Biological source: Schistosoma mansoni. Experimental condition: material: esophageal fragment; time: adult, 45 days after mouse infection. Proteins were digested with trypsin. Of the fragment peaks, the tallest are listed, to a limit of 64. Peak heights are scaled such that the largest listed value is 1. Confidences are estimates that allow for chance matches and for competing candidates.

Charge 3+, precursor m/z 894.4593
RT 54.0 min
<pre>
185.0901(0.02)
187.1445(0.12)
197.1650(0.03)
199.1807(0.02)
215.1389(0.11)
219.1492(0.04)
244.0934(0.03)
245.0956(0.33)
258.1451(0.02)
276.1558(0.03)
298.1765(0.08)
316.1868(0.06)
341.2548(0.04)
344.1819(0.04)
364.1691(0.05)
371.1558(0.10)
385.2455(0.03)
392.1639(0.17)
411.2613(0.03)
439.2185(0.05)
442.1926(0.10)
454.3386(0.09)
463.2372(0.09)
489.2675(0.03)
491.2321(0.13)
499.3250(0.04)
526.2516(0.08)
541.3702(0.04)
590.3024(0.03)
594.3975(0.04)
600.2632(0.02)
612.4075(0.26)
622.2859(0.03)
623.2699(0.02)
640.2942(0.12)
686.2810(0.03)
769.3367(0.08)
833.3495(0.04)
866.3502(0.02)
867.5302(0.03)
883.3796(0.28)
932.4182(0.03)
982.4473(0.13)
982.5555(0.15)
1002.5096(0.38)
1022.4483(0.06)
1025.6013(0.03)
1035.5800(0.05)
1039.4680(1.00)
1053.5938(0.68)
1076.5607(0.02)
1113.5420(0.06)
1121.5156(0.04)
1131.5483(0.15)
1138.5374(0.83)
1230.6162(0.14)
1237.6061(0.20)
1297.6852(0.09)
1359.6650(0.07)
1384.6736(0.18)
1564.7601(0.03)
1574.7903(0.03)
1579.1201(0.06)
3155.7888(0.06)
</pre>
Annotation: 276.1558 y2 +EK, 439.2185 y3 +Y, 526.2516 y4 +S, 640.2942 y5 +N, 769.3367 y6 +E, 883.3796 y7 +N, 442.1926 y7 2+, 982.4473 y8 +V, 1039.4680 y9 +G, 1138.5374 y10 +V, 1237.6061 y11 +V, 1384.6736 y12 +F, 341.2548 b3 +KVI, 454.3386 b4 +I, 541.3702 b5 +S, 612.4075 b6 +A, 867.5302 b9 +PSA, 982.5555 b10 +D, 1053.5938 b11 +A, 1297.6852 b13 +PM(ox), 258.1451 y2-H2O, 622.2859 y5-H2O, 623.2699 y5-NH3, 866.3502 y7-NH3, 1022.4483 y9-NH3, 1121.5156 y10-NH3, 1564.7601 y14-CH4SO, 594.3975 b6-H2O, 1035.5800 b11-H2O, 1025.6013 a11, 185.0901 internal-PS, 244.0934 internal-NE, 245.0956 internal-PM(ox), 371.1558 internal-PSAD, 385.2455 internal-IISA, 392.1639 internal-PM(ox)F, 491.2321 internal-PM(ox)FV, 590.3024 internal-PM(ox)FVV
Sequence: KVIISAPSADAPM(ox)FVVGVNENSYEK (99%)
Modifications: oxidation on M13
Theoretical neutral mass: 2680.3418 Da
Precursor mass error: +5.3 ppm
Share of listed intensity explained: 76%
Bonds covered: 18 of 24
Order not shown by the fragments: K1-I3, P7-A9, P12-M13, E24-K25
Probably mixed in: TITLEVEPSDTIENVK, charge 2, m/z 894.47; its peaks: 215.1389 b2, 316.1868 b3, 489.2675 y4, 1002.5096 y9, 1131.5483 y10, 1230.6162 y11, 1359.6650 y12